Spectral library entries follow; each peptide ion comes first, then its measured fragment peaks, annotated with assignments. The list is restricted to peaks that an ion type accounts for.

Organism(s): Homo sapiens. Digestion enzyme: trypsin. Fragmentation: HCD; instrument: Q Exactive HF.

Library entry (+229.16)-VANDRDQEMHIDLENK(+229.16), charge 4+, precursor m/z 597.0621
110.072|100.0 (imm H),
201.123|6.5 (internal ID-CO),
229.118|4.3 (internal ID),
230.170|48.3 (tag ion),
269.107|4.2 (internal MH),
301.244|4.1 (a1),
329.238|6.4 (b1),
366.177|4.2 (internal HID),
376.276|26.2 (y1),
400.275|4.0 (b2),
450.740|10.2 (b6 2+),
473.292|6.9 (y2-NH3),
490.319|29.7 (y2),
514.319|3.1 (b3),
514.770|10.6 (b7 2+),
551.933|11.5 (b12 3+),
579.291|76.0 (b8 2+),
601.351|5.6 (y3-H2O),
619.361|20.6 (y3),
629.346|12.2 (b4),
644.811|53.2 (b9 2+),
713.341|19.9 (b10 2+),
732.445|11.7 (y4),
827.396|4.3 (b12 2+),
847.472|17.6 (y5),
1157.575|6.5 (b8),
1288.616|5.3 (b9)
ID confidence: confident, 99%